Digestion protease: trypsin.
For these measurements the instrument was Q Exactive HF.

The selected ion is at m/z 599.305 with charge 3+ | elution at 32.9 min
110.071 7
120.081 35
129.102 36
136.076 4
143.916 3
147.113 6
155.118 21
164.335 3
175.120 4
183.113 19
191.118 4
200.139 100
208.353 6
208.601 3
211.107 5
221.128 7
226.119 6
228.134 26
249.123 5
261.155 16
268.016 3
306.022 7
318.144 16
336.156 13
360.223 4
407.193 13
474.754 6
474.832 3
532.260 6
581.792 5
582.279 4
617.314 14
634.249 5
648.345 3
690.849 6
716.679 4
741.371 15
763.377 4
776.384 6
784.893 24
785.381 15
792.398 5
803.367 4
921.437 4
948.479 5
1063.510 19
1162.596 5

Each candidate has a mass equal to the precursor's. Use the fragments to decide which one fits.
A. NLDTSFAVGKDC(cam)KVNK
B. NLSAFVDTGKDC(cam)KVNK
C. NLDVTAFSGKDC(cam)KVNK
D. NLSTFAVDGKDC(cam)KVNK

Choice D (NLSTFAVDGKDC(cam)KVNK). Matching b and y ions: 9 for A, 10 for B, 9 for C and 16 for D.

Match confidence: very high
What each peak is: 120.081 imm. F | 129.102 y1-H2O | 147.113 y1 | 200.139 a2 | 211.107 b2-NH3 | 221.128 int TF-CO | 228.134 b2 | 249.123 int TF | 261.155 y2 | 318.144 int STF-H2O | 336.156 int STF | 360.223 y3 | 407.193 int STFA | 474.754 y8^2 | 532.260 y9^2 | 581.792 y10^2 | 617.314 y11^2 | 648.345 y5 | 690.849 y12^2 | 741.371 y13^2 | 763.377 y6 | 776.384 y14-NH3^2 | 784.893 y14^2 | 948.479 y8 | 1063.510 y9 | 1162.596 y10